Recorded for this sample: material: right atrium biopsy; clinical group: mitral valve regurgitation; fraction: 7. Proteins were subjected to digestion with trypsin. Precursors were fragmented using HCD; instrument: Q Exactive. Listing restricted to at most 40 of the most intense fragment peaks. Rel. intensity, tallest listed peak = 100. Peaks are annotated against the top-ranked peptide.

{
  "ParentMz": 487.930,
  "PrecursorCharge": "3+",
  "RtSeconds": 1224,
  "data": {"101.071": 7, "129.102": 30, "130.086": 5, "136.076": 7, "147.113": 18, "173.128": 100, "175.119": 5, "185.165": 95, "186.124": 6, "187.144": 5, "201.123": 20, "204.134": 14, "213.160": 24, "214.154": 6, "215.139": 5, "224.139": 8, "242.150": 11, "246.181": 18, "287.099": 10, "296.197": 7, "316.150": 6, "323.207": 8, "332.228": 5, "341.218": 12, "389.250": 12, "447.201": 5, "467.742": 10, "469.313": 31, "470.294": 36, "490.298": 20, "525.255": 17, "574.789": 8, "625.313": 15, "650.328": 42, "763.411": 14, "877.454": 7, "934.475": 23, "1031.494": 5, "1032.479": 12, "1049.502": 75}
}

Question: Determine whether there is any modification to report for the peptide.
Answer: Yes, specifically carbamidomethylation on C9.

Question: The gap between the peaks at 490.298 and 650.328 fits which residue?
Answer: Gap of 160.030 observed, consistent with residue mass 160.031 for cysteine (C) with carbamidomethylation.

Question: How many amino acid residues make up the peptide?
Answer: 14 residues.

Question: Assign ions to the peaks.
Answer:
  147.11 y1+
  204.13 y2+
  332.23 y3+
  389.25 y4+
  490.30 y5+
  650.33 y6+
  763.41 y7+
  877.45 y8+
  934.48 y9+
  467.74 y9++
  1049.50 y10+
  525.26 y10++
  574.79 y11++
  625.31 y12++
  213.16 b2+
  129.10 y1-H2O+
  130.09 y1-NH3+
  186.12 y2-H2O+
  1031.49 y10-H2O+
  1032.48 y10-NH3+
  296.20 b3-H2O+
  185.17 a2+
  173.13 int(TV-CO)
  187.14 int(IT-CO)
  201.12 int(TV)
  215.14 int(IT)
  287.10 int(DGN)
  316.15 int(TVD)
  447.20 int(C[+57.0215]TGK)

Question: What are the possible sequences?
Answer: VITVDGNIC[+57.0215]TGKGK (secure, 99%)

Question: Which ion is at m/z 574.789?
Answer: The signal at m/z 574.789 is annotated y11++: the last 11 residues (VDGNICTGKGK), charge 2+.

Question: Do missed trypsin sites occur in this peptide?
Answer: Yes, 1; the enzyme did not cut after K12.

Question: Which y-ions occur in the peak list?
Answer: y1, y2, y3, y4, y5, y6, y7, y8, y9, y10, y11 and y12.